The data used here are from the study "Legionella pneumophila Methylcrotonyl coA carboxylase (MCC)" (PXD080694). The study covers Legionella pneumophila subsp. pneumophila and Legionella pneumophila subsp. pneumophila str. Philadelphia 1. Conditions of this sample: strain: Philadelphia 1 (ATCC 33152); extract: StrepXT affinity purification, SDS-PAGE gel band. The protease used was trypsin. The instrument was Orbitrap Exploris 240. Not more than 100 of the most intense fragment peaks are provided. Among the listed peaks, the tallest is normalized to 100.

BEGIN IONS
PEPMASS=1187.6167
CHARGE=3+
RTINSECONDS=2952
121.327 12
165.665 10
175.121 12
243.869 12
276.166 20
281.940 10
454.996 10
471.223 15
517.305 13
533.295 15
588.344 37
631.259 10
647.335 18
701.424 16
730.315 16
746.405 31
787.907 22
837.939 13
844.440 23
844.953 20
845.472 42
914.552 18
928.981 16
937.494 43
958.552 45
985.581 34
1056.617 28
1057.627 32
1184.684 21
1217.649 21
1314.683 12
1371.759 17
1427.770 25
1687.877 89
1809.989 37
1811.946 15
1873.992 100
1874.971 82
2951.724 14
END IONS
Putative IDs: {"AYAPRFLWAWPN[+0.9840]ARISVMGGEQAANVLAQITR isolated at M+2": "60%", "AYAPRFLWAWPNARISVMGGEQAANVLAQITR isolated at M+3": "15%", "AYAPRFIWAWPNARISVMGGEQAANVLAQITR isolated at M+3": "15%"}
Interpreted peaks, taking the likeliest candidate: 588.344 [y5+]; 985.581 [y9+]; 1057.627 [y10+ iso1]; 1056.617 [y10+]; 1427.770 [y14+]; 1184.684 [y11+]; 276.166 [y2+]; 914.552 [y8+]; 701.424 [y6+]; 517.305 [y4+]; 175.121 [y1+]